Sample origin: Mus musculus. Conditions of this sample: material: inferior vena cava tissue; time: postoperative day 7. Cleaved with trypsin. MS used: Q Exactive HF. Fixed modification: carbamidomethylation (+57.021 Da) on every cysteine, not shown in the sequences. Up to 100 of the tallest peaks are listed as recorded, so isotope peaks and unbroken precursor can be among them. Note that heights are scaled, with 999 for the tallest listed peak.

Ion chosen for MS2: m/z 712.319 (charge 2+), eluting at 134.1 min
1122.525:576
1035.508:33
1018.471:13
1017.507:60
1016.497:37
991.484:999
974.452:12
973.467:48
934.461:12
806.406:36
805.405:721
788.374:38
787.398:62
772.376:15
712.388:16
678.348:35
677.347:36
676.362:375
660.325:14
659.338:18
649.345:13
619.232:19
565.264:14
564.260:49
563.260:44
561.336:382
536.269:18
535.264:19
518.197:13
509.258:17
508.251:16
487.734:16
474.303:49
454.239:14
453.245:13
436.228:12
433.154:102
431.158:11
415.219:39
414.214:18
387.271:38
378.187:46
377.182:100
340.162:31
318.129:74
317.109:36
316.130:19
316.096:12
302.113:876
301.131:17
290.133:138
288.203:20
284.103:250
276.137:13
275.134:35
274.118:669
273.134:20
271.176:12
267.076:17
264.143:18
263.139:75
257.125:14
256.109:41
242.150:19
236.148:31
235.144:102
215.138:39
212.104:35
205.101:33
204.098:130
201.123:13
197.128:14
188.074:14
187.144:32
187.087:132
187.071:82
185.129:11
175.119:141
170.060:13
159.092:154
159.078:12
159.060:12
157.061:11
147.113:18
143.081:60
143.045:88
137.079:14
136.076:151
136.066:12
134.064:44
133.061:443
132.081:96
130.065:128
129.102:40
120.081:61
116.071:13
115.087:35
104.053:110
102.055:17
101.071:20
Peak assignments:
* 102.055 = imm. E
* 104.053 = imm. M
* 159.092 = imm. W
* 175.119 = y1
* 271.176 = y2-NH3
* 274.118 = a2
* 284.103 = b2-H2O
* 288.203 = y2
* 290.133 = internal WM-CO
* 302.113 = b2
* 316.130 = internal WE
* 318.129 = internal WM
* 387.271 = y3
* 431.158 = internal WED
* 433.154 = b3
* 474.303 = y4
* 487.734 = y8-NH3++
* 561.336 = y5
* 619.232 = b4
* 659.338 = y6-NH3
* 676.362 = y6
* 787.398 = y7-H2O
* 788.374 = y7-NH3
* 805.405 = y7
* 806.406 = y7 isotope
* 973.467 = y8-H2O
* 974.452 = y8-NH3
* 991.484 = y8
* 1122.525 = y9
Match: DWMWEDSSVLR 99%
Bond coverage: 9 of 10 | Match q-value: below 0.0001 | Protein: C-type lectin domain family 1 member B (Clec1b, Q9JL99) | Location: 169-179 | Organism: Mus musculus